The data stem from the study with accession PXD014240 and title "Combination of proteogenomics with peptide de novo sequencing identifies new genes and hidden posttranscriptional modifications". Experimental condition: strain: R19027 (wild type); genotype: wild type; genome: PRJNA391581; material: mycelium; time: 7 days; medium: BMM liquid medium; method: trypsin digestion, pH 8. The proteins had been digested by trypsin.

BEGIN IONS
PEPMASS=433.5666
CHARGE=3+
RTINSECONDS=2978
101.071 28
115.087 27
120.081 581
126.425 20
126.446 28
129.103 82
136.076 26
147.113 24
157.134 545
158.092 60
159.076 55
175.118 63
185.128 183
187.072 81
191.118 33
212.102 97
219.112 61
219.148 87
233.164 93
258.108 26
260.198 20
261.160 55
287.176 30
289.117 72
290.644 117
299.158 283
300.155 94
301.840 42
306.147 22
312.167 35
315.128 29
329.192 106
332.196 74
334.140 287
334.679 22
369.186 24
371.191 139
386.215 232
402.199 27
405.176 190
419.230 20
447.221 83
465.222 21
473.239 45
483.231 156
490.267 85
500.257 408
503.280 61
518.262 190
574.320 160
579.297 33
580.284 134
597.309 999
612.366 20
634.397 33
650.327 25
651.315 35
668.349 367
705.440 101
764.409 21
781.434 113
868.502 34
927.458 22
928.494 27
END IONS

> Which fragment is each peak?
175.118 is y1; 329.192 is y3; 386.215 is y4; 500.257 is y5; 597.309 is y6; 299.158 is y6++; 668.349 is y7; 334.679 is y7++; 781.434 is y8; 928.494 is y9; 185.128 is b2; 300.155 is b3; 371.191 is b4; 518.262 is b5; 158.092 is y1-NH3; 312.167 is y3-NH3; 369.186 is y4-NH3; 483.231 is y5-NH3; 580.284 is y6-NH3; 290.644 is y6-NH3++; 651.315 is y7-NH3; 764.409 is y8-NH3; 157.134 is a2; 490.267 is a5; 159.076 is int DA-CO; 187.072 is int DA; 191.118 is int AF-CO; 212.102 is int PN; 219.112 is int AF; 233.164 is int FI-CO; 261.160 is int FI; 332.196 is int AFI; 334.140 is int DAF; 447.221 is int IDAF; 120.081 is immonium F

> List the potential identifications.
AIDAFIAPNGPGR
Estimated probability: 99%
Next best: none in contention

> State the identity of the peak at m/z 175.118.
m/z: 175.118 | Ion: y1 | Description: the last residue (R), charge 1+

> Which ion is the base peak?
Ion y6 is the peak at m/z 597.309: the last 6 residues (PNGPGR), charge 1+.

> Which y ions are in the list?
y1, y3, y4, y5, y6, y7, y8 and y9.